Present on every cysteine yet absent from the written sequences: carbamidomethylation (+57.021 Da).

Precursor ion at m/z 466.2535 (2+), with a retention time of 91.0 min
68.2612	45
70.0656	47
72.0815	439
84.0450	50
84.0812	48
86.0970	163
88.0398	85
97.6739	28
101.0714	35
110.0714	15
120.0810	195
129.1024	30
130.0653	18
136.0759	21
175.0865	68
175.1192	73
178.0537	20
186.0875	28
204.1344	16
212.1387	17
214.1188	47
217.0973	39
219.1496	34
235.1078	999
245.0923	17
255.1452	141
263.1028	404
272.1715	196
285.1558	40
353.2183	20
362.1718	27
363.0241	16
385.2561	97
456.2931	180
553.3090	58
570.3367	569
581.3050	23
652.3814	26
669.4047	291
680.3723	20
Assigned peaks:
235.1078 a2
570.3367 y5
72.0815 Imm-V
263.1028 b2
669.4047 y6
272.1715 y2
120.0810 Imm-F
456.2931 y4
86.0970 Imm-L/I
255.1452 y2-NH3
385.2561 y3
88.0398 a1
175.1192 y1
553.3090 y5-NH3
70.0656 Imm-P
214.1188 internal VN
285.1558 internal VNA
186.0875 internal NA
362.1718 b3
652.3814 y6-NH3
245.0923 b2-H2O
Putative peptide: DFVNALPR
Match probability: 0.99
Close rivals: none
Molecular formula: C42H66N12O12; Calculated mass: 930.4923 Da; Precursor mass error: +0.1 ppm; Intensity explained: 88%; From protein: GTP-binding protein-like protein (LtaPh_2602600, A0A640KJ98); Position in protein: 71-78; Taxon: Leishmania tarentolae; Precursor neutral mass: 930.492 Da

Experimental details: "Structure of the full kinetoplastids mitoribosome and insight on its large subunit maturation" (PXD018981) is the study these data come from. Organisms in this study: Leishmania tarentolae and Trypanosoma cruzi cruzi. Protein cleavage by trypsin. Recorded with HCD fragmentation (instrument: Q Exactive).